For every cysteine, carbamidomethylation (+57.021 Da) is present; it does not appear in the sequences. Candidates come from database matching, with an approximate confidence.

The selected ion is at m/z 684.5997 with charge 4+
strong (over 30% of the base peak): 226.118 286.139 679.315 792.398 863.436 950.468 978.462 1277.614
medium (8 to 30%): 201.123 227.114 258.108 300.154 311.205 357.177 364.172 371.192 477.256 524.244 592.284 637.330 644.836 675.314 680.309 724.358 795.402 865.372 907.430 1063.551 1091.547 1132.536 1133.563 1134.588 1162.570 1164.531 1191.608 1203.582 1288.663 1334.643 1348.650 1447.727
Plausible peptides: {"VADALANAAGHLDDLPGALSALSDLHAH": "firm"}
Modified residues: none; Formula: C118H187N35O40; Calculated monoisotopic mass: 2734.3675 Da; Mass error: +0.8 ppm; Cleavages seen: 16 of 27; Precursor neutral mass: 2734.370 Da
Fragment matches:
mz,ion
227.114,y2+
364.172,y3+
477.256,y4+
592.284,y5+
679.315,y6+
792.398,y7+
863.436,y8+
950.468,y9+
1063.551,y10+
1134.588,y11+
1191.608,y12+
1288.663,y13+
644.836,y13++
1133.563,y23++
286.139,b3+
357.177,b4+
1334.643,b14+
1447.727,b15+
724.358,b15++
637.330,b7-H2O+
201.123,internal LS
226.118,internal PGA
258.108,internal ADA
300.154,internal DAL
371.192,internal ADAL

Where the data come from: The origin of the sample is Mus musculus. Sample conditions: material: whole brain; genotype: wild type (Grb2 fl/fl control). The proteins had been digested by trypsin. Instrument = Q Exactive Plus; fragmentation = HCD.